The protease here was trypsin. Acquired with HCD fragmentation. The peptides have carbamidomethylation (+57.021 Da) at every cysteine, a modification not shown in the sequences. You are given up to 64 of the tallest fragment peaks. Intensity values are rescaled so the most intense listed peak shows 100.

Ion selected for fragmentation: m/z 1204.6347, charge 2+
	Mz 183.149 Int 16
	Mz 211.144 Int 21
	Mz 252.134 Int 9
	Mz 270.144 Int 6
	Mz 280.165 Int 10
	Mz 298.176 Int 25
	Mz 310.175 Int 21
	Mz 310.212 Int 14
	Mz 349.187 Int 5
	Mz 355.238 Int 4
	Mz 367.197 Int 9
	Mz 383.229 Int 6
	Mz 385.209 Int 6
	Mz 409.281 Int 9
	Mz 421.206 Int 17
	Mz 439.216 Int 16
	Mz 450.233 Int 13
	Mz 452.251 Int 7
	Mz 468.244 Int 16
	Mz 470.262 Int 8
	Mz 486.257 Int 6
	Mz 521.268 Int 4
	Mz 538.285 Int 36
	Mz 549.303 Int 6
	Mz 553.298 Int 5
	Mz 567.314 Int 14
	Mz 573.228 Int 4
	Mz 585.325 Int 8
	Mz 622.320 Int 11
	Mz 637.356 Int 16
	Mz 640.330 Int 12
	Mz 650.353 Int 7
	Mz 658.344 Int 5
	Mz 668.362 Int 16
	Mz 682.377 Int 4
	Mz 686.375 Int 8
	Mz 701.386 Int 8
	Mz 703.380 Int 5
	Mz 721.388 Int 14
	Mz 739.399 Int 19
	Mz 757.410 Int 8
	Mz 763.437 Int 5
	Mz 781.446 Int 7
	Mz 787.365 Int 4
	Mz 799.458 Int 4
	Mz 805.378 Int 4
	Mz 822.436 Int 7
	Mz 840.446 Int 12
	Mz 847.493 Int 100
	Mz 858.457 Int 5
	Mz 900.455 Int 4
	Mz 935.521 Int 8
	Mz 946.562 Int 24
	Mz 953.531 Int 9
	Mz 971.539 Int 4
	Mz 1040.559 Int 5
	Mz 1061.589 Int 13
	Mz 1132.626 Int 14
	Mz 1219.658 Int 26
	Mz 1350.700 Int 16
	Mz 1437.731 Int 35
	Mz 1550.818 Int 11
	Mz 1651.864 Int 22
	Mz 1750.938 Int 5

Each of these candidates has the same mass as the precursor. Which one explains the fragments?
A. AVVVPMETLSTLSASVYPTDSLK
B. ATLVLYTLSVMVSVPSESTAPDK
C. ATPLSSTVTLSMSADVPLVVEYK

Which one? C, ATPLSSTVTLSMSADVPLVVEYK. How many b and y ions match? 0 for A, 0 for B and 21 for C.

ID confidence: 0.99
Fragment matches: internal PL-CO at 183.149; internal PL at 211.144; b3-H2O at 252.134; b3 at 270.144; internal PLS-H2O at 280.165; internal PLS at 298.176; y2 at 310.175; internal VPL at 310.212; b4 at 383.229; internal PLSS at 385.209; internal VPLV at 409.281; y3-H2O at 421.206; y3 at 439.216; b5-H2O at 452.251; b5 at 470.262; internal PLSST at 486.257; y4 at 538.285; internal PLSSTV at 585.325; y5 at 637.356; b7-H2O at 640.330; b7 at 658.344; internal PLVVEY at 701.386; b8-H2O at 739.399; b8 at 757.410; b9-H2O at 840.446; y7 at 847.493; b9 at 858.457; y8 at 946.562; b10-H2O at 953.531; b10 at 971.539; b11-H2O at 1040.559; y9 at 1061.589; y10 at 1132.626; y11 at 1219.658; y12 at 1350.700; y13 at 1437.731; y14 at 1550.818; y15 at 1651.864; y16 at 1750.938